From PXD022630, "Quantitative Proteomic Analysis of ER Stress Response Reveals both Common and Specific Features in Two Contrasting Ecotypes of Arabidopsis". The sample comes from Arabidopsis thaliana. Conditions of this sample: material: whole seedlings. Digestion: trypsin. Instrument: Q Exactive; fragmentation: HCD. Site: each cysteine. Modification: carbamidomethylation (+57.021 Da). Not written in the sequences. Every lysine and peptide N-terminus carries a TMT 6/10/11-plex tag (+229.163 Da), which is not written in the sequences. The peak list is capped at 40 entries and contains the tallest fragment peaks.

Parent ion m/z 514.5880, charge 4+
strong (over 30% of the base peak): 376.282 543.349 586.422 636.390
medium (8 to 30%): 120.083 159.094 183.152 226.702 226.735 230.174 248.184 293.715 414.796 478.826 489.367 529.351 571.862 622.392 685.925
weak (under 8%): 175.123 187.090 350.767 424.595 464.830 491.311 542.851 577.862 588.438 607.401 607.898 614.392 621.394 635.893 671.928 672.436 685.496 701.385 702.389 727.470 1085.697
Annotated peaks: 159.094 is imm W, 230.174 is tag ion, 293.715 is y3 2+, 350.767 is b2 2+, 376.282 is y1, 414.796 is b3 2+, 478.826 is b4 2+, 489.367 is y2, 543.349 is b5 2+, 586.422 is y3, 636.390 is b6 2+, 685.496 is y4, 685.925 is b7 2+, 1085.697 is b5
ID: KLQQEWVVPLK - 0.99
PTMs: only the fixed ones
Formula: C89[13C]12H166N19[15N]3O22
Mass error: +17.9 ppm
Explained intensity: 69%
Bond coverage: 9 of 10
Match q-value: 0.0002